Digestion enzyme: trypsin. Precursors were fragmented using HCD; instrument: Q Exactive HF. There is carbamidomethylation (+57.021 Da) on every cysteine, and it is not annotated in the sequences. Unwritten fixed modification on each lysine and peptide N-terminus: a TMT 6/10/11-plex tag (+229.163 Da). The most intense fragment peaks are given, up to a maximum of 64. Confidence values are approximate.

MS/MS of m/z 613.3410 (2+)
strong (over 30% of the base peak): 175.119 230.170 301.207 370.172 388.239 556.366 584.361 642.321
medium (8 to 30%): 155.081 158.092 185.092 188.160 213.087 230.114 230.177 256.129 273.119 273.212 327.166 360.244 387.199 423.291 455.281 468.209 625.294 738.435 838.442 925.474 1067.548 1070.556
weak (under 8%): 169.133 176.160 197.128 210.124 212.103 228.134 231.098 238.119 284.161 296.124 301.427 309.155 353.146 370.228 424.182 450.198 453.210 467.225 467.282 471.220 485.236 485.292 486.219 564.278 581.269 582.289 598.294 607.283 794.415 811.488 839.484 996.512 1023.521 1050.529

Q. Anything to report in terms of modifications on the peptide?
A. Modifications to report: none.

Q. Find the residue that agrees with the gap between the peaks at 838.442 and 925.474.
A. The gap is 87.032, which matches serine (S), residue mass 87.032.

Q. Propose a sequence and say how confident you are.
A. ASPVPGTPDR - very high, 99%

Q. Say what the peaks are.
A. {"175.119": "y1", "387.199": "y3", "642.321": "y6", "838.442": "y8", "925.474": "y9", "301.207": "b1", "388.239": "b2", "485.292": "b3", "584.361": "b4", "738.435": "b6", "839.484": "b7", "158.092": "y1-NH3", "273.119": "y2-NH3", "370.172": "y3-NH3", "471.220": "y4-NH3", "625.294": "y6-NH3", "370.228": "b2-H2O", "467.282": "b3-H2O", "273.212": "a1", "360.244": "a2", "556.366": "a4", "811.488": "a7", "155.081": "int PG", "169.133": "int PV-CO", "185.092": "int SP", "197.128": "int PV", "213.087": "int PD", "238.119": "int PGT-H2O", "256.129": "int PGT", "284.161": "int SPV", "468.209": "int PGTPD", "230.170": "intact tag"}

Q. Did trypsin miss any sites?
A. No, none.

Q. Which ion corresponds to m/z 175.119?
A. Ion: y1. m/z: 175.119. Corresponds to the last residue (R), charge 1+.

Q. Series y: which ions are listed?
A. y1, y3, y6, y8 and y9.